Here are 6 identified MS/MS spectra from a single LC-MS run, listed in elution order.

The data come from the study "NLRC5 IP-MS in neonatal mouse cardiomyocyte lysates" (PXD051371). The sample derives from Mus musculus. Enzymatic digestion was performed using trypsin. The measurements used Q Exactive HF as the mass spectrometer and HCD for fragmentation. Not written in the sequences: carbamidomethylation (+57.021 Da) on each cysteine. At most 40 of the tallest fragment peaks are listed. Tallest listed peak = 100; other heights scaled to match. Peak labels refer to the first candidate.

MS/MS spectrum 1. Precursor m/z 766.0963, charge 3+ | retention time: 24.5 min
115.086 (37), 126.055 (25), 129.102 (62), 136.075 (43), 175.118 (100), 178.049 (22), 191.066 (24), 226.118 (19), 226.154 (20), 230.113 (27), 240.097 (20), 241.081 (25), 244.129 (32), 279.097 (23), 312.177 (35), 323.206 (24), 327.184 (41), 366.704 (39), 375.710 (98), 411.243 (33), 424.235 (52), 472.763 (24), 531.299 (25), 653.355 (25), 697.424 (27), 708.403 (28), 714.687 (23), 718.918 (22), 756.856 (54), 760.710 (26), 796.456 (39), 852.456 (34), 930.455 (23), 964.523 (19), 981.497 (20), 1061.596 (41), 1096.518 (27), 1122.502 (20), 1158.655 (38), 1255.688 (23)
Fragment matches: 796.456 y7, 1061.596 y10, 531.299 y10++, 1158.655 y11, 1255.688 y12, 244.129 b3, 653.355 b7, 327.184 b7++, 375.710 b8++, 424.235 b9++, 472.763 b10++, 129.102 y1-H2O, 226.118 b3-H2O, 366.704 b8-H2O++, 115.086 a2, 323.206 internal PKP
Proposed peptide: AATSPKPPPPPPPPPAPPKPETK 0.90
Formula: C108H170N26O29
Share of listed intensity explained: 46%
Bond coverage: 9 of 22
Source protein: Unconventional myosin-XVIIIa (Myo18a, A0A4Y5WWJ7)

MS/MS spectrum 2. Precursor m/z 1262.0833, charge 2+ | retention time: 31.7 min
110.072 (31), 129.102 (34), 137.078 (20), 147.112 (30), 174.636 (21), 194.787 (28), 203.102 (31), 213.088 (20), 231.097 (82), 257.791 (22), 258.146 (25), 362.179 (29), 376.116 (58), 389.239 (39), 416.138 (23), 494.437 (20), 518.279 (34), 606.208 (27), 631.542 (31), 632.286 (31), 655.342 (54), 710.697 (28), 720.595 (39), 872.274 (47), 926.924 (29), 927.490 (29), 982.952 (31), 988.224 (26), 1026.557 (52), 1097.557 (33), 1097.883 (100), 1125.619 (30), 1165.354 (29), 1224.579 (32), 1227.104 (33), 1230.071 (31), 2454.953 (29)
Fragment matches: 147.112 y1, 389.239 y3, 518.279 y4, 655.342 y5, 1026.557 y9, 1125.619 y10, 231.097 b2, 606.208 b5, 129.102 y1-H2O, 258.146 y2-H2O, 213.088 b2-H2O, 203.102 a2, 376.116 internal MED, 110.072 immonium H
Proposed peptide: TEMEDLM(+15.99)SSKDDVGKSVHELEK 0.90
Formula: C103H171N27O42S2
Share of listed intensity explained: 42%
Bond coverage: 8 of 21
Source protein: Myosin-9 (Myh9, Q8VDD5)

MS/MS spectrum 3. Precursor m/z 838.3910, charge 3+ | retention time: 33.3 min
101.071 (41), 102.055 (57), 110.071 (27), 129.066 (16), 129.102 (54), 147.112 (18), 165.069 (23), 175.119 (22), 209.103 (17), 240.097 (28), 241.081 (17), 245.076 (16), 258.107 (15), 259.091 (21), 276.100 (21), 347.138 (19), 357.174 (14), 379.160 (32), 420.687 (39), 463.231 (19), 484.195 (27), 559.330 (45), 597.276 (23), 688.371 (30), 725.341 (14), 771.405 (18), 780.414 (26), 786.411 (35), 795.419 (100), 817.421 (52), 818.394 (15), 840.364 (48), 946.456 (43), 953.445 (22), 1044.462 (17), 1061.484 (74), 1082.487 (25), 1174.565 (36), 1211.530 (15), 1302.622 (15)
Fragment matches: 147.112 y1, 559.330 y5, 688.371 y6, 817.421 y7, 946.456 y8, 1061.484 y9, 1174.565 y10, 1302.622 y11, 276.100 b2, 347.138 b3, 484.195 b4, 597.276 b5, 725.341 b6, 840.364 b7, 420.687 b7++, 953.445 b8, 1082.487 b9, 1211.530 b10, 129.102 y1-H2O, 1044.462 y9-NH3, 129.066 internal GA, 209.103 internal AH, 240.097 internal EQ-H2O, 241.081 internal EE-H2O, 245.076 internal DE, 258.107 internal EQ, 259.091 internal EE, 357.174 internal IQD, 101.071 immonium Q, 102.055 immonium E, 110.071 immonium H
Proposed peptide: M(+15.99)QAHIQDLEEQLDEEEGARQK 0.99
Formula: C102H165N31O41S
Share of listed intensity explained: 76%
Bond coverage: 16 of 20
Source protein: Myosin-10 (Myh10, Q61879)

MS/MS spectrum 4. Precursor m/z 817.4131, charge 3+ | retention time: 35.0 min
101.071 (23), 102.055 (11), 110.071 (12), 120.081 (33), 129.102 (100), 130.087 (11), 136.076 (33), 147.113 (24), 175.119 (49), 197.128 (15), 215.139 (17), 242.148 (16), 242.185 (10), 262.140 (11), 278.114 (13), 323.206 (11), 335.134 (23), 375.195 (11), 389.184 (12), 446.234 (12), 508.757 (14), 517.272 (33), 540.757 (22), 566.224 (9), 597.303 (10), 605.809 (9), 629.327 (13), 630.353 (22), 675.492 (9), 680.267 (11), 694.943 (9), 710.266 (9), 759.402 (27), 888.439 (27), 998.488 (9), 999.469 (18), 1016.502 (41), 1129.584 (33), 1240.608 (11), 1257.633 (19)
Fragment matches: 175.119 y1, 375.195 y3, 446.234 y4, 517.272 y5, 630.353 y6, 759.402 y7, 888.439 y8, 1016.502 y9, 508.757 y9++, 1129.584 y10, 1257.633 y11, 629.327 y11++, 242.185 b2, 540.757 b9++, 597.303 b10++, 998.488 y9-H2O, 999.469 y9-NH3, 1240.608 y11-NH3, 242.148 internal IQ, 389.184 internal M(+15.99)IQ, 101.071 immonium Q, 102.055 immonium E
Proposed peptide: KLKSM(+15.99)EAEM(+15.99)IQLQEELAAAER 0.99
Formula: C102H176N28O37S2
Share of listed intensity explained: 55%
Bond coverage: 12 of 20
Source protein: Myosin-9 (Myh9, Q8VDD5)

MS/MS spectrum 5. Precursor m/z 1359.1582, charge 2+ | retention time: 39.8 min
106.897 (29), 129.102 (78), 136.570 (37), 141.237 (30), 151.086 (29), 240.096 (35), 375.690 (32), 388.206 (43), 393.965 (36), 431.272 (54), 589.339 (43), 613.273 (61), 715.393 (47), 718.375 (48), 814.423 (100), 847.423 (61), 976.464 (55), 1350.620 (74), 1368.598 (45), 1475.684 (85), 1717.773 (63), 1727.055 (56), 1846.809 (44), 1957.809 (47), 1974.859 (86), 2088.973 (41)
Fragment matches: 431.272 y3, 589.339 y5, 718.375 y6, 847.423 y7, 976.464 y8, 1475.684 y12, 388.206 b3, 129.102 y1-H2O, 613.273 b5-NH3, 1350.620 prec-NH3++
Proposed peptide: KMQQNIQELEEQLEEEESARQK 0.90
Formula: C111H185N33O44S
Share of listed intensity explained: 44%
Bond coverage: 7 of 21
Source protein: Myosin-9 (Myh9, Q8VDD5)

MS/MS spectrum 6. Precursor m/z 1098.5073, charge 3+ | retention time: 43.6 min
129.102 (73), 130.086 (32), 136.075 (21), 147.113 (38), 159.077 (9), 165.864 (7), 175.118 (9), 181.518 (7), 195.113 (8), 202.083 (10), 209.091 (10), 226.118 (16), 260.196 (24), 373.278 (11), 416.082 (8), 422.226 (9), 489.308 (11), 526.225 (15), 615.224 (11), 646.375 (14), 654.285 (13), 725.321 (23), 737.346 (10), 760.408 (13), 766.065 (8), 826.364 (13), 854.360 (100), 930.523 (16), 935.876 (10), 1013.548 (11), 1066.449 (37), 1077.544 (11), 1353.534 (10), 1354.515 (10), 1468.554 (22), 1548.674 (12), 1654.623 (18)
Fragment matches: 147.113 y1, 260.196 y2, 373.278 y3, 646.375 y6, 760.408 y7, 930.523 y9, 1077.544 y10, 526.225 b4, 654.285 b5, 725.321 b6, 854.360 b7, 1066.449 b9, 1353.534 b12, 1468.554 b13, 1654.623 b15, 129.102 y1-H2O, 130.086 y1-NH3, 826.364 a7, 159.077 internal GT, 202.083 internal NS, 615.224 internal PDGTED, 136.075 immonium Y
Proposed peptide: (-17.03)-QREEQAEPDGTEDADKSAYLM(+15.99)GLNSADLLK 0.99
Formula: C137H217N37O55S
Share of listed intensity explained: 79%
Bond coverage: 15 of 29
Source protein: Myosin-6 (Myh6, Q02566)